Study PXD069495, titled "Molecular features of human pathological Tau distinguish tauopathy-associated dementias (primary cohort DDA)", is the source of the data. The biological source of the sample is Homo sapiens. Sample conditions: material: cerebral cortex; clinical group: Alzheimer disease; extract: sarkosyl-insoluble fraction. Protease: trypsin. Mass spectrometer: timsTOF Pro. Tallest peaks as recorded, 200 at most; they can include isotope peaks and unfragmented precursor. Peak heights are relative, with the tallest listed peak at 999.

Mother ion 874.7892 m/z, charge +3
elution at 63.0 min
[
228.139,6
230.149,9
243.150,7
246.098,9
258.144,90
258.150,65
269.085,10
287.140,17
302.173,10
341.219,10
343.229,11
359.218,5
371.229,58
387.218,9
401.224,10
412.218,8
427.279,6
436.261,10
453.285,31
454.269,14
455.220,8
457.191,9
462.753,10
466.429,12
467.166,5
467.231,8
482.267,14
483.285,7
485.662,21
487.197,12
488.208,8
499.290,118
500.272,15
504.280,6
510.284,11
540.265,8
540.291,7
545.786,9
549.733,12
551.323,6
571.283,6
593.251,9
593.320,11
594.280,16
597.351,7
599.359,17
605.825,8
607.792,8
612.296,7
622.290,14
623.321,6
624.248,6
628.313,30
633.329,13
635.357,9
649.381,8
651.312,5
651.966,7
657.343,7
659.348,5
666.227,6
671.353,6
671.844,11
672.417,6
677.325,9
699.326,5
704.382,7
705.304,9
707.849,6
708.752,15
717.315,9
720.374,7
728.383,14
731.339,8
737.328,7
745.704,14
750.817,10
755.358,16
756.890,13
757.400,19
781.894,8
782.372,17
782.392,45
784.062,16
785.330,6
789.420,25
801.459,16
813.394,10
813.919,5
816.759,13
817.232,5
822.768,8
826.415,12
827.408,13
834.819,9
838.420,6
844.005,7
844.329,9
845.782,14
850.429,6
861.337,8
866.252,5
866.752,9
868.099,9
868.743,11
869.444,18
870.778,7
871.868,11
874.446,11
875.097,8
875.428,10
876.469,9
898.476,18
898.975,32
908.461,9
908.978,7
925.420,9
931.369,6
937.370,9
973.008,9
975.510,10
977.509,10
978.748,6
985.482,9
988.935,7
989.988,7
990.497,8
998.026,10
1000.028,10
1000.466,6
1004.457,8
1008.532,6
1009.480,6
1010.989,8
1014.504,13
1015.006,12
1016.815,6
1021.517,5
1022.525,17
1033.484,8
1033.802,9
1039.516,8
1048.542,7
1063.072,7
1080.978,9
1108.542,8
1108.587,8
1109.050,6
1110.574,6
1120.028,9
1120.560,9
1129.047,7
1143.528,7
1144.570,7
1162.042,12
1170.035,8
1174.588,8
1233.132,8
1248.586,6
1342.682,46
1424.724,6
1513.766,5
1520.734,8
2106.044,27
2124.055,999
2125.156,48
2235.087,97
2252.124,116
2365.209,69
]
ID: SAVLQPGC(pam)PSVGIPHSGYVNAQLEK - strong, 90%
Chemical formula: C115H184N32O36S
Theoretical neutral mass: 2621.3272 Da
Precursor mass error: +7.1 ppm
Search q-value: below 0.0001
Protein: Vacuolar protein sorting-associated protein 18 homolog (VPS18, Q9P253)
Residues: 15-39
Protein's organism: Homo sapiens
Peak identities:
2124.055,y20
499.290,b5
2252.124,y21
2235.087,y21-NH3
258.144,b3
2365.209,y22
371.229,b4
1342.682,y12
898.975,y17++ 13C
2106.044,b21
898.476,y17++
801.459,y7
500.272,y4-NH3
454.269,PSVGI internal
728.383,y13++
482.267,b5-NH3
756.890,y14++
827.408,b8
671.844,y12++
341.219,VLQ internal
401.224,y7++
230.149,a3
457.191,QPGC(pam) internal
635.357,b7-H2O
545.786,y10-H2O++
985.482,y18++
1108.542,b22-H2O++
1174.588,y22-NH3++
623.321,y11++
1109.050,b22-H2O++ 13C
1110.574,b11
551.323,PSVGIP internal
1009.480,b20-NH3++
1021.517,y9